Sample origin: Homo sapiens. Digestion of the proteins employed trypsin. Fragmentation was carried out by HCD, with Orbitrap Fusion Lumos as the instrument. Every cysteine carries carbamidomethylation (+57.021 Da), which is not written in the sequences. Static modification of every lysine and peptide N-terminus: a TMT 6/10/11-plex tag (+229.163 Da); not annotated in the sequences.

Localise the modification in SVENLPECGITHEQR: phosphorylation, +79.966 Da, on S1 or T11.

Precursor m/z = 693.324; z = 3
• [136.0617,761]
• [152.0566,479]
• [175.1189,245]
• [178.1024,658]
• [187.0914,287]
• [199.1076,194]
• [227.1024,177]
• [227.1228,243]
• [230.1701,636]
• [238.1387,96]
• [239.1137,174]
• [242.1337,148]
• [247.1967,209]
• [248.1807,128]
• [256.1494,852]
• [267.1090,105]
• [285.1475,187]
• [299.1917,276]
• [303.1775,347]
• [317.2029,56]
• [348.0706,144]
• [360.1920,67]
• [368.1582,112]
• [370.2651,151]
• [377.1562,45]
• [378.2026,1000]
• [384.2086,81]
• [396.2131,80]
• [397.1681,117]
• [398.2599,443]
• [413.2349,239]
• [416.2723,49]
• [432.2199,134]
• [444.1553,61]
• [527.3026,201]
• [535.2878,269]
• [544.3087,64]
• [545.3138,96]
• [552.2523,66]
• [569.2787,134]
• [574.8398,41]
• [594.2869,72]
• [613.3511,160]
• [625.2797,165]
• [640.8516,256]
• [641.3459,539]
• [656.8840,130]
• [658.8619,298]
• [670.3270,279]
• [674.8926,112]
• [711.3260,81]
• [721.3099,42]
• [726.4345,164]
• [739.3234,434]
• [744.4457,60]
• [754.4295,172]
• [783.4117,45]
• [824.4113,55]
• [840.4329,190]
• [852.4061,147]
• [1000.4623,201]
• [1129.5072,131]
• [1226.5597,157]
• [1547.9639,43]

Take y5 at 670.3270, b4 at 739.3234 and y8 at 1000.4623: this evidence fits S1 and not T11. The modification is on S1: S[Phospho]VENLPECGITHEQR.

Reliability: 99%
What each peak is: 175.12 -> y1, 303.18 -> y2, 432.22 -> y3, 569.28 -> y4, 670.33 -> y5, 783.41 -> y6, 840.43 -> y7, 1000.46 -> y8, 1129.51 -> y9, 1226.56 -> y10, 397.17 -> b1, 625.28 -> b3, 739.32 -> b4, 852.41 -> b5, 552.25 -> y4-NH3, 398.26 -> b2-H3PO4, 527.30 -> b3-H3PO4, 641.35 -> b4-H3PO4, 721.31 -> b4-H2O, 754.43 -> b5-H3PO4, 711.33 -> a4, 824.41 -> a5, 368.16 -> int. THE, 444.16 -> int. PECG, 230.17 -> tag ion